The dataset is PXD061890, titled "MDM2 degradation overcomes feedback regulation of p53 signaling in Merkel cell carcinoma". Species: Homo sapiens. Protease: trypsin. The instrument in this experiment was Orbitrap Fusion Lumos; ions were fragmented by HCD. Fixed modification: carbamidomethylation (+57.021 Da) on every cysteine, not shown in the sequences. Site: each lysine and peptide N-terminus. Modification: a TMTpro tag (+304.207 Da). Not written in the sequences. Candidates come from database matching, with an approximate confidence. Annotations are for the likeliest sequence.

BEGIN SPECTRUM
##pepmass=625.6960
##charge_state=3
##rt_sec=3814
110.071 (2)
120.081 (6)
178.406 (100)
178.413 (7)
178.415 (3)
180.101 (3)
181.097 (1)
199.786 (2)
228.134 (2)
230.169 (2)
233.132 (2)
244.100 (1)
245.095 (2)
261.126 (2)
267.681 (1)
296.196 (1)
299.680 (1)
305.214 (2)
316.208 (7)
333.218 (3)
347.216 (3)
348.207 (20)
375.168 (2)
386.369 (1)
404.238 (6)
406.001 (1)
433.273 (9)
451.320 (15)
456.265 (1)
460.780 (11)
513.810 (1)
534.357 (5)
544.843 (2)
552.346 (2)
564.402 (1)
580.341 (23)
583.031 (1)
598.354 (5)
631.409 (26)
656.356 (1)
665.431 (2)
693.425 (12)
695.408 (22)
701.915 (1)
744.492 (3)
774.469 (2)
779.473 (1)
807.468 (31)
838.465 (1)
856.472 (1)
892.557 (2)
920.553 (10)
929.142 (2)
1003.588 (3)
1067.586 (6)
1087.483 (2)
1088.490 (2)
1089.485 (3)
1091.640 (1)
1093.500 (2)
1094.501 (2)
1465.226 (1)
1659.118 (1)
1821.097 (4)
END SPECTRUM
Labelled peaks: 120.08 (imm. F) | 228.13 (int(IN)) | 233.13 (int(LM(ox)-28)) | 245.10 (int(PM(ox))) | 261.13 (int(LM(ox))) | 267.68 (y2-64^2+) | 299.68 (y2^2+) | 305.21 (intact tag) | 316.21 (y3-64^2+) | 348.21 (y3^2+) | 375.17 (int(NLM(ox))) | 433.27 (b1) | 451.32 (y1) | 534.36 (y2-64) | 552.35 (a2) | 580.34 (b2) | 598.35 (y2) | 631.41 (y3-64) | 665.43 (a3) | 693.43 (b3) | 695.41 (y3) | 744.49 (y4-64) | 779.47 (a4) | 807.47 (b4) | 892.56 (a5) | 920.55 (b5) | 1003.59 (b6-64) | 1067.59 (b6)
Assignment: QFINLM(ox)LPM(ox)K
Confidence: 99%
Formula: C73[13C]14H145N15[15N]4O21S2; Calculated monoisotopic mass: 1874.0655 Da; Precursor error: +0.4 ppm; Share of listed intensity explained: 55%; Protein: DNA-dependent protein kinase catalytic subunit (PRKDC, P78527); Organism: Homo sapiens